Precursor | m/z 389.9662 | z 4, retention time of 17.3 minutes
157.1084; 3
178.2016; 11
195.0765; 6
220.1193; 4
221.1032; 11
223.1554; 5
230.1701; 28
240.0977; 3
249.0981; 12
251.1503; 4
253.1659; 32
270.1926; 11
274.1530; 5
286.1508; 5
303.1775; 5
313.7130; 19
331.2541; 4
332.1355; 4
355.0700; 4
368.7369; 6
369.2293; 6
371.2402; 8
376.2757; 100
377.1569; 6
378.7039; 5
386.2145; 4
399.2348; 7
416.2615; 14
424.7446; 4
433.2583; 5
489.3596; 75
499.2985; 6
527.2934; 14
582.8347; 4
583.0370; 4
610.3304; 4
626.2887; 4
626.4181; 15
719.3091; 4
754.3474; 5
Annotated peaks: y1 +K[TMT6plex] = 376.2757; y2 +L = 489.3596; y3 +H = 626.4181; y3^2 = 313.7130; b2 +LR = 270.1926; b3 +E = 399.2348; b4 +Q = 527.2934; y4-NH3^2 = 369.2293; y5-H2O^2 = 433.2583; b2-NH3 = 253.1659; b5-CH4SO = 610.3304; a3 = 371.2402; a4 = 499.2985; int. HL-CO = 223.1554; int. HL = 251.1503; int. RE = 286.1508; cleaved tag = 230.1701
Likeliest peptide: LREQM[Oxidation]EQHLK[TMT6plex]
Conf.: 99%
Calculated monoisotopic mass: 1555.8344 Da | Precursor error: +0.9 ppm | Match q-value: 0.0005 | From protein: Medium-chain acyl-CoA ligase ACSF2, mitochondrial (Acsf2, Q8VCW8) | Position in protein: 605-614

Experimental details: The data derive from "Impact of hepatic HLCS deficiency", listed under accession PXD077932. In terms of species, the sample is from Mus musculus. Recorded for this sample: run type: fraction series; material: liver; genotype: Hlcs floxed; time: 24 h fasted; tmt mix: eGFP-injected control and iCre-injected Hlcs liver knockout; fraction: 6. The proteins underwent trypsin digestion. Acquisition details: instrument Orbitrap Fusion Lumos, fragmentation HCD.